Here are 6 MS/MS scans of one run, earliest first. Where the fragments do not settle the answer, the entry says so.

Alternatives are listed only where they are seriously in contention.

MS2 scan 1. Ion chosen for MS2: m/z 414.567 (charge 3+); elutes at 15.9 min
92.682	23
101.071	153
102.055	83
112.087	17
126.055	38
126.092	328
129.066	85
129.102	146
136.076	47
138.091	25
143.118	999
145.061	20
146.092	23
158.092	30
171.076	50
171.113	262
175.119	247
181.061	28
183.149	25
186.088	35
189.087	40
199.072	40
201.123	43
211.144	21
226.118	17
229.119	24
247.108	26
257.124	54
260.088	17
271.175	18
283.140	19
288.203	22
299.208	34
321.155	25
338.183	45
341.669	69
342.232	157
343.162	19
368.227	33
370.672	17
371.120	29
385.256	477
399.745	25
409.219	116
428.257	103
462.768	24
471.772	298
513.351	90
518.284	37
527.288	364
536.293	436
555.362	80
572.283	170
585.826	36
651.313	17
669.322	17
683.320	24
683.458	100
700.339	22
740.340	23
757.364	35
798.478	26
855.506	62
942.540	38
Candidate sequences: {"AVESGDKK(+42.01)PLR": "50%", "AVESGDK(+42.01)KPLR": "35%"}
Annotation for the leading candidate:
* 175.12 = y1
* 288.20 = y2
* 385.26 = y3
* 555.36 = y4
* 683.46 = y5
* 342.23 = y5 2+
* 798.48 = y6
* 399.75 = y6 2+
* 855.51 = y7
* 428.26 = y7 2+
* 942.54 = y8
* 471.77 = y8 2+
* 536.29 = y9 2+
* 585.83 = y10 2+
* 171.11 = b2
* 158.09 = y1-NH3
* 271.18 = y2-NH3
* 368.23 = y3-NH3
* 462.77 = y8-H2O 2+
* 527.29 = y9-H2O 2+
* 669.32 = b7-H2O
* 143.12 = a2
* 145.06 = internal SG
* 183.15 = internal PL-CO
* 201.12 = internal VE-CO
* 211.14 = internal PL
* 229.12 = internal VE
* 260.09 = internal SGD
* 299.21 = internal KK(+42.01)
* 102.06 = immonium E
* 112.09 = immonium R-NH3
* 126.09 = immonium K(ac)-NH3

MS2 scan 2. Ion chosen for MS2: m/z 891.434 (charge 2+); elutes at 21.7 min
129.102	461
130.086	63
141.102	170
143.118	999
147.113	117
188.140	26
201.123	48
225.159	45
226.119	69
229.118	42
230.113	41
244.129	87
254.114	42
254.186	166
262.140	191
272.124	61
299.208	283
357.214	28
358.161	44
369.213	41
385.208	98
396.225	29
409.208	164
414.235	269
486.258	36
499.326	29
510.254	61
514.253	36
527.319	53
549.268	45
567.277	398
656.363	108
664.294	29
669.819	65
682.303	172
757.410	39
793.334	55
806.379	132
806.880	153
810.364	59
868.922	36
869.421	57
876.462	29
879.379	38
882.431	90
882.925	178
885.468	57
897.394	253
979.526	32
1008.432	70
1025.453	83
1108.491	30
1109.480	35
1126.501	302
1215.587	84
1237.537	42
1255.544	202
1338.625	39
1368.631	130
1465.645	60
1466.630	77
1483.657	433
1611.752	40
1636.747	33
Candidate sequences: {"(+57.02)-LKDLETQSQDGTFDK": "80%"}
Annotation:
* 147.11 = y1
* 262.14 = y2
* 409.21 = y3
* 510.25 = y4
* 567.28 = y5
* 682.30 = y6
* 810.36 = y7
* 897.39 = y8
* 1025.45 = y9
* 1126.50 = y10
* 1255.54 = y11
* 1368.63 = y12
* 1483.66 = y13
* 1611.75 = y14
* 806.38 = y14 2+
* 299.21 = b2
* 414.24 = b3
* 527.32 = b4
* 656.36 = b5
* 757.41 = b6
* 885.47 = b7
* 1215.59 = b10
* 129.10 = y1-H2O
* 130.09 = y1-NH3
* 244.13 = y2-H2O
* 549.27 = y5-H2O
* 664.29 = y6-H2O
* 793.33 = y7-NH3
* 879.38 = y8-H2O
* 1008.43 = y9-NH3
* 1108.49 = y10-H2O
* 1109.48 = y10-NH3
* 1237.54 = y11-H2O
* 1465.65 = y13-H2O
* 1466.63 = y13-NH3
* 396.23 = b3-H2O
* 143.12 = a1
* 499.33 = a4
* 882.43 = p-H2O 2+
* 882.93 = p-NH3 2+
* 201.12 = internal DL-CO
* 229.12 = internal DL
* 230.11 = internal TQ
* 357.21 = internal KDL
* 358.16 = internal DLE
* 486.26 = internal KDLE
* 806.88 = y14 2+ isotope

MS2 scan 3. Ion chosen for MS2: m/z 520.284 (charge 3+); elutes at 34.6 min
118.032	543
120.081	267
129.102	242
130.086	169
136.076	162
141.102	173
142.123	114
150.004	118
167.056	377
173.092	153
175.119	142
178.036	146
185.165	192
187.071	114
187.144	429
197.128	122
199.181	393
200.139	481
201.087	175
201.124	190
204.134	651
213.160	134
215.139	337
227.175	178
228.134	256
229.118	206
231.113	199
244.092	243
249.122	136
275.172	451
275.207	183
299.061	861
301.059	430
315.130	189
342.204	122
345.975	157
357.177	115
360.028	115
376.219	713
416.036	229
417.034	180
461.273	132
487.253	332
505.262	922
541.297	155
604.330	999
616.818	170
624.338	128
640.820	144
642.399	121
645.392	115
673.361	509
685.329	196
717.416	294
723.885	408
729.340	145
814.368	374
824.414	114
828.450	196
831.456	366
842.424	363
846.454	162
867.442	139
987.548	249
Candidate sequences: none found

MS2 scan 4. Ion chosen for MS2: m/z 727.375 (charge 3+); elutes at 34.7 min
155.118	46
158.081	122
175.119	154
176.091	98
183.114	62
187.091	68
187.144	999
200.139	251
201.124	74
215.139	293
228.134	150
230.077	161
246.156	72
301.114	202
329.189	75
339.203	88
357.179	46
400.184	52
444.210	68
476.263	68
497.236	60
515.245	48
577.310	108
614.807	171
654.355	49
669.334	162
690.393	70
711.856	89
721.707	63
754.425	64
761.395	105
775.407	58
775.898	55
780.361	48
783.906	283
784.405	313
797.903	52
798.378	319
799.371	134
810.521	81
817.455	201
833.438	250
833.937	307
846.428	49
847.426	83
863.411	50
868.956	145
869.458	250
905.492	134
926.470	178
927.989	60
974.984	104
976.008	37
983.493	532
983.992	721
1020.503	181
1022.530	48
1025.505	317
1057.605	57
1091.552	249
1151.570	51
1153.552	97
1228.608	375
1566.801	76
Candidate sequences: {"TLNDAVE(-18.01)VKHADNTLTFGPR": "85%"}
Annotation:
* 175.12 = y1
* 329.19 = y3
* 476.26 = y4
* 577.31 = y5
* 690.39 = y6
* 905.49 = y8
* 1020.50 = y9
* 1091.55 = y10
* 1228.61 = y11
* 614.81 = y11 2+
* 1566.80 = y14
* 783.91 = y14 2+
* 833.44 = y15 2+
* 868.96 = y16 2+
* 983.49 = y18 2+
* 215.14 = b2
* 444.21 = b4
* 515.25 = b5
* 926.47 = b17 2+
* 974.98 = y18-NH3 2+
* 497.24 = b5-H2O
* 187.14 = a2
* 200.14 = internal LN-CO
* 228.13 = internal LN
* 230.08 = internal ND
* 301.11 = internal NDA
* 339.20 = internal E(-18.01)VK
* 400.18 = internal NDAV
* 784.41 = y14 2+ isotope
* 833.94 = y15 2+ isotope
* 869.46 = y16 2+ isotope
* 983.99 = y18 2+ isotope

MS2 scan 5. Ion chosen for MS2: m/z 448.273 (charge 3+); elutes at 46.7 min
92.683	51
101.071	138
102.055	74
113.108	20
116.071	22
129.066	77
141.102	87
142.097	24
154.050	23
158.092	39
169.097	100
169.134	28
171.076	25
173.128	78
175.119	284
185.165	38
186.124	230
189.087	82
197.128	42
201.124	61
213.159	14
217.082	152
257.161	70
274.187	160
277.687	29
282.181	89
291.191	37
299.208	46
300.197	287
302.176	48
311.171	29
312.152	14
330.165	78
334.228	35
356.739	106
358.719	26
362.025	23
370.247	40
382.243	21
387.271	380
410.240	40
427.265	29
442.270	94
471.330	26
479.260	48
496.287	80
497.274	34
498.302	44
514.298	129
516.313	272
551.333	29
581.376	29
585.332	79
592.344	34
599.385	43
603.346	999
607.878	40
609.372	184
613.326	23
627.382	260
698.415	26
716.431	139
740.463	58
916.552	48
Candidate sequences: {"GALK(+57.02)SILSELVR": "85%"}
Annotation:
* 175.12 = y1
* 274.19 = y2
* 387.27 = y3
* 516.31 = y4
* 603.35 = y5
* 302.18 = y5 2+
* 716.43 = y6
* 358.72 = y6 2+
* 916.55 = y8
* 551.33 = y9 2+
* 607.88 = y10 2+
* 129.07 = b2
* 427.27 = b4
* 514.30 = b5
* 627.38 = b6
* 740.46 = b7
* 158.09 = y1-NH3
* 257.16 = y2-NH3
* 370.25 = y3-NH3
* 498.30 = y4-H2O
* 585.33 = y5-H2O
* 698.42 = y6-H2O
* 410.24 = b4-NH3
* 496.29 = b5-H2O
* 497.27 = b5-NH3
* 609.37 = b6-H2O
* 101.07 = a2
* 599.39 = a6
* 442.27 = p-H2O 3+
* 173.13 = internal SI-CO
* 185.17 = internal LV-CO
* 189.09 = internal SE-CO
* 201.12 = internal SI
* 213.16 = internal LV
* 217.08 = internal SE
* 299.21 = internal LK(+57.02)
* 330.17 = internal LSE
* 102.06 = immonium E

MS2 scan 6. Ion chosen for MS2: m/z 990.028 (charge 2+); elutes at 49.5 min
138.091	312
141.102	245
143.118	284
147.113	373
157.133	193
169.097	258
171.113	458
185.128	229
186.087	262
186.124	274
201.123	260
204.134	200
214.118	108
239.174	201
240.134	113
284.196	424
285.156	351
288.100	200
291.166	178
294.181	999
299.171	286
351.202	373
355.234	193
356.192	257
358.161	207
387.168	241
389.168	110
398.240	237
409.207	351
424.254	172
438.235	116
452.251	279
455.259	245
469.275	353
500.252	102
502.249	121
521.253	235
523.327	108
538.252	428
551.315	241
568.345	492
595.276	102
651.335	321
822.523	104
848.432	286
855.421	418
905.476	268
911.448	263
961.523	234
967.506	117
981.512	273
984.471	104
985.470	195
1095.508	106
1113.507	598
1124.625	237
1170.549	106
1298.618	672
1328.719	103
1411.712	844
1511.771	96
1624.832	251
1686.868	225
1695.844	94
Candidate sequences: {"VAIANVLK(+57.02)EEGFIEDFK": "75%"}
Annotation:
* 147.11 = y1
* 294.18 = y2
* 409.21 = y3
* 538.25 = y4
* 651.34 = y5
* 855.42 = y7
* 984.47 = y8
* 1113.51 = y9
* 1298.62 = y10
* 1411.71 = y11
* 1624.83 = y13
* 1695.84 = y14
* 848.43 = y14 2+
* 171.11 = b2
* 284.20 = b3
* 355.23 = b4
* 469.28 = b5
* 568.35 = b6
* 1124.63 = b10
* 1328.72 = b12
* 1095.51 = y9-H2O
* 452.25 = b5-NH3
* 551.32 = b6-NH3
* 143.12 = a2
* 981.51 = p-NH3 2+
* 157.13 = internal AI-CO
* 185.13 = internal AI
* 186.09 = internal AN
* 186.12 = internal NV-CO
* 214.12 = internal NV
* 285.16 = internal ANV
* 299.17 = internal IAN
* 358.16 = internal IED
* 398.24 = internal IANV

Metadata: Sample conditions: method: data-dependent acquisition. Proteins were proteolysed with trypsin. Fragmentation = HCD.